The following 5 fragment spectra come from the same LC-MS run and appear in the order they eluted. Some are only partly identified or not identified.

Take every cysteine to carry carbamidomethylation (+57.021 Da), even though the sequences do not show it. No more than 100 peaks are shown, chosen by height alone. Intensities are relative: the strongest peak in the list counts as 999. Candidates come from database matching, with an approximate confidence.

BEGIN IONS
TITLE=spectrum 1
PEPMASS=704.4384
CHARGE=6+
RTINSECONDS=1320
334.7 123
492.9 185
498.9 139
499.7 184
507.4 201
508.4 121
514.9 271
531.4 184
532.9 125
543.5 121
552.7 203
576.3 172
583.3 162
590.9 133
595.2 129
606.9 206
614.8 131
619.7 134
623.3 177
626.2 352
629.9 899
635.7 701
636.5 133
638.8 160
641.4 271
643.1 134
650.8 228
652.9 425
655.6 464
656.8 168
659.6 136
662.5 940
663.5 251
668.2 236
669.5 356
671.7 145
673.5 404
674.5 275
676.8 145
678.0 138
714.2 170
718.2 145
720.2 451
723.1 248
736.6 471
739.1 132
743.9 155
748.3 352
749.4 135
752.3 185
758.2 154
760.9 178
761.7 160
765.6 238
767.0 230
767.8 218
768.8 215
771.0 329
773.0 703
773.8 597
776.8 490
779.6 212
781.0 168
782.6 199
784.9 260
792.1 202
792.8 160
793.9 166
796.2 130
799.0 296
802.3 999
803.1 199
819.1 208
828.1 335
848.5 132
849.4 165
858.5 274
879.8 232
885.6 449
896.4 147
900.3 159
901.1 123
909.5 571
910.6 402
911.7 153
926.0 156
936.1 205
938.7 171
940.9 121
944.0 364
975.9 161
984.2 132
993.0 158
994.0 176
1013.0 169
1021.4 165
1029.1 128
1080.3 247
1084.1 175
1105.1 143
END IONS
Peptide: TLDHDRCDQ(deam)HTDCYSCTANTNDCHWCNDHCVPR
Chance of being right: 20%
Lower-ranked matches: TLDHDRCDQHTDCYSCTANTNDCHWCNDHCVPR selected as M+1, 15%; TLDHDRCDQHTDCYSCTANTN(deam)DCHWCNDHCVPR, 5%; TLDHDRCDQHTDCYSCTAN(deam)TNDCHWCNDHCVPR, 5%; something unlisted, 55%
Annotation for the leading candidate: 507.4 [b8²⁺]; 531.4 [y4]; 668.2 [y5]; 748.3 [b12²⁺]; 771.0 [y11²⁺]; 773.0 [y18³⁺]; 802.3 [y19³⁺]; 885.6 [y13²⁺]; 1084.1 [b17²⁺]

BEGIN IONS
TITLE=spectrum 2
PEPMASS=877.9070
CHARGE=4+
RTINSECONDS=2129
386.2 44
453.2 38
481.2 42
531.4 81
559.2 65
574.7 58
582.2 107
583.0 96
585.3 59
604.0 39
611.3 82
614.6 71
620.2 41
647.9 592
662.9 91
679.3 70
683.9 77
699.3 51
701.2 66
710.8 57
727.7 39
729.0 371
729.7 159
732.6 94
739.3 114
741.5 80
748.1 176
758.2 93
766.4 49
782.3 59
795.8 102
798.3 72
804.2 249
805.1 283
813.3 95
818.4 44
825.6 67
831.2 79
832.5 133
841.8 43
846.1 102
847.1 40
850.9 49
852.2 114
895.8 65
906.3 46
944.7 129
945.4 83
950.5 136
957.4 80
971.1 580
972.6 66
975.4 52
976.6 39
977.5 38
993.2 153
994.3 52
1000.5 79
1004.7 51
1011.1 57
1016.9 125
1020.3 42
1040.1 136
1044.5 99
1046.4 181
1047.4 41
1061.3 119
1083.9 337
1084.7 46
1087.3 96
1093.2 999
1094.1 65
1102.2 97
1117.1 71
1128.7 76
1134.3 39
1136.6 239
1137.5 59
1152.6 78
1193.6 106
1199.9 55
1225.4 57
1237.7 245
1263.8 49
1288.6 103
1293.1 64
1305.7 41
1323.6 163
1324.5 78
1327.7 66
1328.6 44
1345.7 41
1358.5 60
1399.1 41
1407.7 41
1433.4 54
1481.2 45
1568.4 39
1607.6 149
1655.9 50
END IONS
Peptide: TSALSAKSCESNSPFPVHPGTAECCTKEGLER selected as M+1
Chance of being right: 90%
Lower-ranked matches: n/a
Annotation: 531.4 [b6]; 585.3 [y5-H2O]; 647.9 [y17³⁺]; 729.0 [y19³⁺]; 758.2 [y20³⁺]; 832.5 [y7]; 906.3 [b9]; 971.1 [y17²⁺]; 993.2 [y26³⁺]; 1016.9 [y27³⁺]; 1044.5 [y18²⁺]; 1083.9 [y29³⁺]; 1093.2 [y19²⁺]; 1136.6 [y20²⁺ or y31³⁺]; 1152.6 [y9]; 1193.6 [y21²⁺]; 1323.6 [b13]; 1324.5 [b13 M+1]; 1568.4 [y28²⁺]; 1607.6 [y14]

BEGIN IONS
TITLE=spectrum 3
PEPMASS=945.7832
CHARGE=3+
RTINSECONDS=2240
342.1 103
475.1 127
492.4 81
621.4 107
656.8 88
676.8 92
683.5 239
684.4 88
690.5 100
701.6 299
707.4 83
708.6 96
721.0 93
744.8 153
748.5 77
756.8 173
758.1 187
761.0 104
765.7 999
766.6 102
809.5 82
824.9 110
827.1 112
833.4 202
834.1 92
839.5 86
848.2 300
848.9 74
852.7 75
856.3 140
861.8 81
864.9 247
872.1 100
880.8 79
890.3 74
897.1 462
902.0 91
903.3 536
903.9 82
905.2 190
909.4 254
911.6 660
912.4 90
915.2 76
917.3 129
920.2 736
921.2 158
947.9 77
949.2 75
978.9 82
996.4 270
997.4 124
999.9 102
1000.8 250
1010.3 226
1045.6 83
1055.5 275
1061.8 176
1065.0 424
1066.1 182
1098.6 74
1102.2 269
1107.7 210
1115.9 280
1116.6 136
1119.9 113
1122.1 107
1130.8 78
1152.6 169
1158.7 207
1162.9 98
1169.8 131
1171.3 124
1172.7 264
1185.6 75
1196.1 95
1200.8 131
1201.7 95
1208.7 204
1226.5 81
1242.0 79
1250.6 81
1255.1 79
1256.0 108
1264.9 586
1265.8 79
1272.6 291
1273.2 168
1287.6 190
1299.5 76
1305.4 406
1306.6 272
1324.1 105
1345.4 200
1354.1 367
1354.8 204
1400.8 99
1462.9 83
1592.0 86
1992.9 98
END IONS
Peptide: KYWN(deam)DCEPPDSRRPSEIVIGQCK
Chance of being right: 20%
Lower-ranked matches: KYWNDCEPPDSR(cit)RPSEIVIGQCK, 20%; KYWNDCEPPDSRR(cit)PSEIVIGQCK, 20%; KYWNDCEPPDSRRPSEIVIGQ(deam)CK, 5%; something unlisted, 35%
Annotation for the leading candidate: 475.1 [y4-NH3]; 492.4 [y4]; 656.8 [y17³⁺]; 748.5 [y19³⁺]; 765.7 [y13²⁺]; 848.9 [y21³⁺]; 897.1 [b22³⁺]; 902.0 [b14²⁺]; 903.3 [y22³⁺]; 920.2 [y16²⁺]; 1010.3 [b16²⁺]; 1065.0 [y18²⁺]; 1115.9 [b18²⁺]; 1122.1 [y19²⁺]; 1130.8 [y10]; 1172.7 [b19²⁺]; 1264.9 [b21²⁺]; 1272.6 [y21²⁺]; 1345.4 [b22²⁺ or y22-H2O²⁺]; 1354.1 [y22²⁺]

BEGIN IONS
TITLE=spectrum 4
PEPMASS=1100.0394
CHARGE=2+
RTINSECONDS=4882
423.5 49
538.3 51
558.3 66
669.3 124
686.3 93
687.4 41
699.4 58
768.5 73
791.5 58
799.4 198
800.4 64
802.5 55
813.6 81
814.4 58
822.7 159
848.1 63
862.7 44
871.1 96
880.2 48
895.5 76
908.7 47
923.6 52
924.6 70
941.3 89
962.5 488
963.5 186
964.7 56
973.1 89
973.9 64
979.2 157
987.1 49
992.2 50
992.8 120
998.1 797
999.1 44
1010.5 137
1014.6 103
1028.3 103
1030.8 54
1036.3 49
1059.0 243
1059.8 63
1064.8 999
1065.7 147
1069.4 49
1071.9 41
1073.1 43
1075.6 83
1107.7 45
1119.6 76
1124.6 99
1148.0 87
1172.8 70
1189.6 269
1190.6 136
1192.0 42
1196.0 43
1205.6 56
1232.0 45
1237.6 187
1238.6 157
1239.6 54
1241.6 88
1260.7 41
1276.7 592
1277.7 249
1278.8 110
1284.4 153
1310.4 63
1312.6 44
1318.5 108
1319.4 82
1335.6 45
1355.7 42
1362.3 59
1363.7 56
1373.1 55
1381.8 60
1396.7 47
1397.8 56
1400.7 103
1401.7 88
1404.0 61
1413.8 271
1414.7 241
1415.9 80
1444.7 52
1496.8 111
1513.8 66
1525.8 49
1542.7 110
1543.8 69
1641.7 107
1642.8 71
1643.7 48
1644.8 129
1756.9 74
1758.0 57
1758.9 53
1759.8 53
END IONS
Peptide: (fo)-LISVDTEHSNIYLQNGPDR
Chance of being right: 55%
Lower-ranked matches: LIS(fo)VDTEHSNIYLQNGPDR, 25%; something unlisted, 20%
Annotation for the leading candidate: 558.3 [y5]; 669.3 [y6-NH3]; 686.3 [y6]; 687.4 [y6 M+1]; 768.5 [b7-H2O]; 799.4 [y7]; 800.4 [y7 M+1]; 813.6 [y14-H2O²⁺]; 822.7 [y14²⁺]; 871.1 [y15-H2O²⁺]; 895.5 [a8]; 923.6 [b8]; 962.5 [y8]; 963.5 [y8 M+1]; 973.1 [y17²⁺]; 1010.5 [b9]; 1075.6 [y9]; 1124.6 [b10]; 1189.6 [y10]; 1190.6 [y10 M+1]; 1237.6 [b11]; 1238.6 [b11 M+1]; 1276.7 [y11]; 1277.7 [y11 M+1]; 1396.7 [y12-NH3]; 1400.7 [b12]; 1401.7 [b12 M+1]; 1413.8 [y12]; 1414.7 [y12 M+1]; 1496.8 [b13-NH3]; 1513.8 [b13]; 1525.8 [y13-NH3]; 1542.7 [y13]; 1543.8 [y13 M+1]

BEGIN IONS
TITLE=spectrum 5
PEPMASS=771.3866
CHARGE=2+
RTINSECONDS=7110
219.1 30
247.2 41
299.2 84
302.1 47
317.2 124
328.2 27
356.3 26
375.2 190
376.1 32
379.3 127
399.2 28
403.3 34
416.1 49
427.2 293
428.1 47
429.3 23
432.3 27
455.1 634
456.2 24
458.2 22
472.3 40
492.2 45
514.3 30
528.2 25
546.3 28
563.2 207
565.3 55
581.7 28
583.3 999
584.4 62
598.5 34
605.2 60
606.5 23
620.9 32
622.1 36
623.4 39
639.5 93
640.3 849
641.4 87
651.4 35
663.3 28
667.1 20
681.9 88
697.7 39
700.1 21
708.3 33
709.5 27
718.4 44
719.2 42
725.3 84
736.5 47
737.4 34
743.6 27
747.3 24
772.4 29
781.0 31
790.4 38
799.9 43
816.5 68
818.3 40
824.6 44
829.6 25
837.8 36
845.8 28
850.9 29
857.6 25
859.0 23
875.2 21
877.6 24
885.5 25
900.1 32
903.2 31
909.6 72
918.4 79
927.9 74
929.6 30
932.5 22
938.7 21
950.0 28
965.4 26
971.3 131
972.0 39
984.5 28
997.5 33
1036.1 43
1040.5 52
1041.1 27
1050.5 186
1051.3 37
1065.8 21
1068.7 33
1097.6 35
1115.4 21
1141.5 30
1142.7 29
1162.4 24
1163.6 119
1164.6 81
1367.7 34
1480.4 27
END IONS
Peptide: (fo)-AAMVGM(ox)LANFLGFR
Chance of being right: 40%
Lower-ranked matches: something unlisted, 60%
Annotation: 302.1 [b3]; 379.3 [y3]; 458.2 [b5]; 492.2 [y4]; 605.2 [b6]; 639.5 [y5]; 718.4 [b7]; 885.5 [b9-H2O]; 1050.5 [b10]; 1051.3 [b10 M+1]; 1163.6 [b11]; 1164.6 [b11 M+1]; 1367.7 [b13]

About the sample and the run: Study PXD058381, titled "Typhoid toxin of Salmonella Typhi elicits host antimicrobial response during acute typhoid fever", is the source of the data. This sample is of Homo sapiens origin. Plasma immunodepleted of 14 abundant proteins (MARS-14), acetone precipitated, S-Trap trypsin digestion; nanoLC (125 min gradient, C18) on Orbitrap Elite, label-free quantification with MaxQuant. The sample: material: blood plasma, immunodepleted of 14 abundant proteins. Proteins were cut into peptides with trypsin. Fragmentation was carried out by CID, with LTQ Orbitrap Elite as the instrument. MS2 resolution: low (0.5 m/z tolerance).